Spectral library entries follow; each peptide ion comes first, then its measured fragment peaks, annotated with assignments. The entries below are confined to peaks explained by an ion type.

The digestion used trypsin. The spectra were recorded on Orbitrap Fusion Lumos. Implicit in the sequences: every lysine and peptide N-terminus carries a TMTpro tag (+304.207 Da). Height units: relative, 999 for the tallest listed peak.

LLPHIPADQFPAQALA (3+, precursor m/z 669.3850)
* 120.081 -> 156 <immonium F>
* 169.097 -> 138 <int(PA)>
* 203.139 -> 137 <y2>
* 284.123 -> 70 <int(PAD)>
* 297.155 -> 360 <int(PAQ)>
* 368.194 -> 160 <int(PAQA)>
* 383.251 -> 715 <b4^2+>
* 412.183 -> 285 <int(PADQ)>
* 418.299 -> 216 <b1>
* 439.793 -> 369 <b5^2+>
* 523.839 -> 110 <b7^2+>
* 531.384 -> 706 <b2>
* 559.249 -> 325 <int(PADQF)>
* 581.351 -> 235 <b8^2+>
* 645.381 -> 999 <b9^2+>
* 718.913 -> 963 <b10^2+>
* 719.414 -> 979 <b10^2+ iso1>
* 737.502 -> 131 <a4>
* 765.494 -> 675 <b4>
* 802.958 -> 181 <b12^2+>
* 850.584 -> 223 <a5>
* 866.992 -> 61 <b13^2+>
* 878.578 -> 541 <b5>
Certainty: very high, 99%